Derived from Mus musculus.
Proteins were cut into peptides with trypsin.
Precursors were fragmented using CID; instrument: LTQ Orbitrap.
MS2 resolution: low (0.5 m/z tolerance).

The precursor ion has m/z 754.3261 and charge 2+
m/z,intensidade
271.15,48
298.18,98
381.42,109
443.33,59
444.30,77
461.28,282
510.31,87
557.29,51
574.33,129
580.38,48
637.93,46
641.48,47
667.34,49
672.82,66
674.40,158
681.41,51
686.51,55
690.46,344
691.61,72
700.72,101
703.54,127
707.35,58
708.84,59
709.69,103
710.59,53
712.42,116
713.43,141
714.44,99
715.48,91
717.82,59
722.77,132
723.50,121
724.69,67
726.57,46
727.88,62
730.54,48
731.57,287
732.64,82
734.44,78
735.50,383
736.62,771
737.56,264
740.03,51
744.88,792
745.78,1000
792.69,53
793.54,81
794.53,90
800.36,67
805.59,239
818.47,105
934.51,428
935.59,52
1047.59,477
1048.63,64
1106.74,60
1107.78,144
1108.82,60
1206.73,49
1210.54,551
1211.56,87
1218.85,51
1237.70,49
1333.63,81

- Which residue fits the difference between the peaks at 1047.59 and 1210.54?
  The observed gap, 162.95, agrees with the residue mass of tyrosine (Y), 163.06.

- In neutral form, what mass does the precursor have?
  Result 1506.638 Da; calc: (m/z − 1.00728) × 2.

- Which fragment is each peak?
  298.18 [b2], 443.33 [b3-H2O], 461.28 [b3], 557.29 [b4-NH3], 574.33 [b4], 667.34 [b10^2], 674.40 [y10^2], 690.46 [y5], 691.61 [y5+i], 703.54 [b5], 745.78 [p-H2O^2], 800.36 [b6-H2O], 805.59 [y6], 818.47 [b6], 934.51 [y7], 935.59 [y7+i], 1047.59 [y8], 1048.63 [y8+i], 1210.54 [y9], 1211.56 [y9+i], 1333.63 [b10]

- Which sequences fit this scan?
  C(cam)HYIEDNC(cam)LQR, probability 99%

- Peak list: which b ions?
  b2, b3, b4, b5, b6 and b10.

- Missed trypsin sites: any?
  Zero missed sites.

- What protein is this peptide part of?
  ATP synthase subunit s, mitochondrial (Dmac2l, Q9CRA7), residues 119 to 129.

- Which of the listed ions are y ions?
  y5, y6, y7, y8, y9 and y10.